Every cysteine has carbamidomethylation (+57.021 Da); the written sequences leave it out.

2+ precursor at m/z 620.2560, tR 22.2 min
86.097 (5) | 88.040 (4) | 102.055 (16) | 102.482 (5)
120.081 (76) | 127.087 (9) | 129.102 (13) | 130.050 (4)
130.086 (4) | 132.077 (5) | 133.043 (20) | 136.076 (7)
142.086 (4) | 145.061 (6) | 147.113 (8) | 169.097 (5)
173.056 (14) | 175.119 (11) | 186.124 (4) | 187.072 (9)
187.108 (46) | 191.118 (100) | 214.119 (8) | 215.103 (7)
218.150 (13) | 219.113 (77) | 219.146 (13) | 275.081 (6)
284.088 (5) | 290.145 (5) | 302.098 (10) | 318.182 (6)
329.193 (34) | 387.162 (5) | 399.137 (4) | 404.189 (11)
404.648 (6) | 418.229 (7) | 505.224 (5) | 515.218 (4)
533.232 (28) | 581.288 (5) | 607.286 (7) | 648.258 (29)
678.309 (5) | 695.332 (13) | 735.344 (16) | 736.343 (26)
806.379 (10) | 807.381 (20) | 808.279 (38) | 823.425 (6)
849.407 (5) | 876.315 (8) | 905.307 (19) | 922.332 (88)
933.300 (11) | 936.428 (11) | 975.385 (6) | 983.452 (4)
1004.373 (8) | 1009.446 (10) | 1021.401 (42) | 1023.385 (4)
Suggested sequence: AFVNCDENS[+27.9949]R
How sure: 90%
Modified residues: formylation on S9
Elemental formula: C49H74N16O20S
Calculated mass: 1238.4986 Da
Matched intensity: 56%
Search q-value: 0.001
Protein match: Polymeric immunoglobulin receptor (PIGR, P01833)
Residues: 516-525
Protein's organism: Homo sapiens
Peak annotations:
  191.12 a2
  922.33 y7
  219.11 b2
  120.08 imm. F
  1021.40 y8
  648.26 y5
  533.23 y4
  133.04 imm. C(cam)
  905.31 y7-NH3
  102.06 imm. E
  175.12 y1
  404.19 y3
  214.12 internal VN
  1004.37 y8-NH3
  318.18 b3
  275.08 internal NC
  404.65 y6^2
  387.16 y3-NH3
  290.15 y2
  515.22 y4-H2O
  88.04 imm. D
  186.12 internal VN-CO

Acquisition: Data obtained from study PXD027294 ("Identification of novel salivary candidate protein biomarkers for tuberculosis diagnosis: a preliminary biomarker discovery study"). organism=Homo sapiens. Protein digestion was performed with trypsin. MS instrument: Q Exactive | fragmentation: HCD.